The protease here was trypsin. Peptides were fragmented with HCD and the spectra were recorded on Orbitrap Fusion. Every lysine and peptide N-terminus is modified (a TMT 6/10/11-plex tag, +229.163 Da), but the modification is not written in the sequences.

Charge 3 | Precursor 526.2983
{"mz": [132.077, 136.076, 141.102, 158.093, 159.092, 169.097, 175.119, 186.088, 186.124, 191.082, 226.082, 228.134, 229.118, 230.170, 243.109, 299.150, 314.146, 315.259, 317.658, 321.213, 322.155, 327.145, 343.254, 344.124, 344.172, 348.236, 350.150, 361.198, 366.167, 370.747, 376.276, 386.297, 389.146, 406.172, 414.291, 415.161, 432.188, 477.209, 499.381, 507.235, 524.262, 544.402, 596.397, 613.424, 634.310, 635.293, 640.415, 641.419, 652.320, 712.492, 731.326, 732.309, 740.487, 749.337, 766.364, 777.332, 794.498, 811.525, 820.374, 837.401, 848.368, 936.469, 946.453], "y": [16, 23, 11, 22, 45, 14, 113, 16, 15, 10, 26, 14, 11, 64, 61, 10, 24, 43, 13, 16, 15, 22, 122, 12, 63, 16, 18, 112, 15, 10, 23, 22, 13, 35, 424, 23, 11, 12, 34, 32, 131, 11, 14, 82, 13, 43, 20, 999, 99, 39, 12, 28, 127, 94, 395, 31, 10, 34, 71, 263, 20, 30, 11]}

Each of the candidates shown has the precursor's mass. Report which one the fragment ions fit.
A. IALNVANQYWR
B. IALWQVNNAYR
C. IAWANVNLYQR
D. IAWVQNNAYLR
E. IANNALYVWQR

Answer: A
Totals of matched b and y ions: 12 for A, 3 for B, 3 for C, 3 for D and 3 for E.

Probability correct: 0.99
Ion assignments:
175.119,y1
361.198,y2
524.262,y3
652.320,y4
766.364,y5
837.401,y6
936.469,y7
343.254,b1
414.291,b2
641.419,b4
740.487,b5
811.525,b6
158.093,y1-17
344.172,y2-17
507.235,y3-17
634.310,y4-18
635.293,y4-17
749.337,y5-17
820.374,y6-17
794.498,b6-17
315.259,a1
386.297,a2
499.381,a3
613.424,a4
712.492,a5
186.088,internal AN
228.134,internal LN
243.109,internal NQ
314.146,internal ANQ
322.155,internal YW-28
350.150,internal YW
406.172,internal NQY
477.209,internal ANQY
136.076,immonium Y
159.092,immonium W
230.170,cleaved tag